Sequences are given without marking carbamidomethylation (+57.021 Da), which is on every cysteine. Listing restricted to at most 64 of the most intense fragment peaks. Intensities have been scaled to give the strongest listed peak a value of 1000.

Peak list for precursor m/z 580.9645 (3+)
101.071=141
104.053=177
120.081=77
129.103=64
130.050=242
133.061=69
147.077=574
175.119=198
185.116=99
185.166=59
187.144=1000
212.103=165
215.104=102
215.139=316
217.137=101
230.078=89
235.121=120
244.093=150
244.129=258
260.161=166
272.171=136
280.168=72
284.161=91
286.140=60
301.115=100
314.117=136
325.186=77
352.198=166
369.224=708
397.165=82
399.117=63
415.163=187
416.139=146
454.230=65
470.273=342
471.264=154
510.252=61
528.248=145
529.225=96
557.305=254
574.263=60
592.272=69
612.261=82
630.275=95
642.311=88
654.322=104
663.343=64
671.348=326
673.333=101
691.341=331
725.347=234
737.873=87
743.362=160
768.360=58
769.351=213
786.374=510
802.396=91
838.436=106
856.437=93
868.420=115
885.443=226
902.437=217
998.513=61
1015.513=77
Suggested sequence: TIDQGDLLVDNSTPPR
Estimated probability: 99%
Chemical formula: C73H121N21O28
Matched intensity: 58%
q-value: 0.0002
Neutral mass: 1739.872 Da
Residues the ladder does not order: T1-I2, D3-D6
Ion assignments:
- imm(Q), 101.071
- y_1, 175.119
- y_3^2+, 185.116
- a_2, 187.144
- int. VD, 215.104
- b_2, 215.139
- int. DN, 230.078
- int. DQ, 244.093
- y_2, 272.171
- int. GDL, 286.140
- int. DQG, 301.115
- y_3-17, 352.198
- y_3, 369.224
- int. DQGD, 416.139
- y_4, 470.273
- y_5, 557.305
- b_6-18, 612.261
- b_6, 630.275
- y_6-17, 654.322
- y_6, 671.348
- b_7-18, 725.347
- b_7, 743.362
- y_7-18, 768.360
- y_7-17, 769.351
- y_7, 786.374
- b_8-18, 838.436
- b_8, 856.437
- y_8-17, 868.420
- y_8, 885.443

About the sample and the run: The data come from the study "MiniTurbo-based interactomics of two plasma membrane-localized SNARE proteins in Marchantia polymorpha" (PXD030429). Sample species: Marchantia polymorpha. The study sets up miniTurbo-based proximity biotin labelling in the liverwort Marchantia polymorpha, using the plasma membrane SNARE proteins MpSYP12A and MpSYP13B as baits. Streptavidin pulldowns are compared with a Myc co-immunoprecipitation approach to identify candidate interactors of each SNARE. The digesting enzyme was trypsin. Instrument and fragmentation method: Q Exactive, HCD.